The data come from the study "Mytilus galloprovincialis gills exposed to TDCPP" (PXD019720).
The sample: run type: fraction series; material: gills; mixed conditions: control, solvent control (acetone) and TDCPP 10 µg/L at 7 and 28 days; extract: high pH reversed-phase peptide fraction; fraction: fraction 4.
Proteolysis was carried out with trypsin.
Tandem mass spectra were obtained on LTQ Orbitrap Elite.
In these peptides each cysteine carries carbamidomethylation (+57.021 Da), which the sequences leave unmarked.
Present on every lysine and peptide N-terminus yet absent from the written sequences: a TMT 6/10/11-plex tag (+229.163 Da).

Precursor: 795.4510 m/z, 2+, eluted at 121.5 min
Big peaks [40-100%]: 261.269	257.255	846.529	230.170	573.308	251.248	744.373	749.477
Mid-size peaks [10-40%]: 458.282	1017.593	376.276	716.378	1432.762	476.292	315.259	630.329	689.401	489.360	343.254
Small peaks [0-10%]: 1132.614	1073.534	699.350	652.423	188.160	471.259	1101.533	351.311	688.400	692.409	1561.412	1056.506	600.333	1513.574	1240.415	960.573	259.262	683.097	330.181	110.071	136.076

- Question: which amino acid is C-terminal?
  Lysine (K).

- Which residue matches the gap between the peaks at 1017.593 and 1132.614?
  Delta = 115.021; match: asparagine (N) with deamidation (residue mass 115.027).

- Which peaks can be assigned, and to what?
  y1 +K 376.276
y2 +L 489.360
y3 +Y 652.423
y4 +P 749.477
y5 +P 846.529
y6 +N 960.573
y7 +G 1017.593
y8 +N(deam) 1132.614
b1 +I 343.254
b2 +D 458.282
b3 +N(deam) 573.308
b4 +G 630.329
b5 +N 744.373
b8 +PPY 1101.533
a1 315.259
a5 716.378
internal PPYL 471.259
immonium Y 136.076
cleaved tag 230.170

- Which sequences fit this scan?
  1. IDN(deam)GNPPYLK 99%

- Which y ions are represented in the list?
  y1, y2, y3, y4, y5, y6, y7 and y8.

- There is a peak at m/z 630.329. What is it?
  m/z 630.329 corresponds to b4, i.e. the first 4 residues (IDNG), charge 1+.